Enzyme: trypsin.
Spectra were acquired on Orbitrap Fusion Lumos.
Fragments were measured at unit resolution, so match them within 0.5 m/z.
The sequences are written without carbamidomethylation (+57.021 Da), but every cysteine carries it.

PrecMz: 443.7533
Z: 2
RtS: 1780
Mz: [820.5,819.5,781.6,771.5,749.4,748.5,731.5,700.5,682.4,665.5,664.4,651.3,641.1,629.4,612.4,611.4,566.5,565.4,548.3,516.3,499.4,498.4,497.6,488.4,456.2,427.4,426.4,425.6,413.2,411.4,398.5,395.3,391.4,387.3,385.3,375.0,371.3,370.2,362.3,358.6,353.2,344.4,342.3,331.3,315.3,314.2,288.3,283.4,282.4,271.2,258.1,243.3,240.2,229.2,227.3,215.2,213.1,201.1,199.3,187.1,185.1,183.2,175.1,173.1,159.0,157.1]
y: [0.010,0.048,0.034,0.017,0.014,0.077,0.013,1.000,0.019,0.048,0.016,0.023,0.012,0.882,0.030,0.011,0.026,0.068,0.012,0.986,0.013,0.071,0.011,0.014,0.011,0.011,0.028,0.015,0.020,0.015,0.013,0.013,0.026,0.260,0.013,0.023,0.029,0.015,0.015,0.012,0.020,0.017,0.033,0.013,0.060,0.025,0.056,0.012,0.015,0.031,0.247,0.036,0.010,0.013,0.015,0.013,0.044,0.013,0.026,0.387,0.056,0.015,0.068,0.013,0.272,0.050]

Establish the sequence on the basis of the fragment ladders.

The 2+ precursor at m/z 443.7533 corresponds to a neutral mass of 885.492 Da.

y fragments, read from the C-terminus, starting with one water and one proton (19.018):
y1 175.1: +156.1 = R
y2 288.3: +113.2 = L/I
y3 387.3: +99.0 = V
y4 516.3: +129.0 = E
y5 629.4: +113.1 = L/I
y6 700.5: +71.1 = A
Going from the last y ion to the whole peptide (MH+): 186.0 = a mass that would fit W, or A + D, or E + G, or S + V

The b series is read from the N-terminus and starts from a proton (1.007):
b(n) 187.1: +186.1 = a mass that would fit W, or A + D, or E + G, or S + V
b(n) 258.1: +71.0 = A
b(n) 371.3: +113.2 = L/I

Partial sequence: (186.1 Da)ALEVLR. L stands for leucine or isoleucine, which have the same mass.

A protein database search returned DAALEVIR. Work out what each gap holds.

186.1 = DA (calculated 186.064)
Whole peptide: calculated 885.492 Da, measured 885.492.

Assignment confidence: 99%
Labelled peaks: y1-H2O at 157.1; a2 at 159.0; y1 at 175.1; b2 at 187.1; b3 at 258.1; y2-NH3 at 271.2; y2 at 288.3; y5(2+) at 315.3; b4 at 371.3; y3 at 387.3; y4-H2O at 498.4; y4-H2O M+1 at 499.4; y4 at 516.3; y5-NH3 at 612.4; y5 at 629.4; y6 at 700.5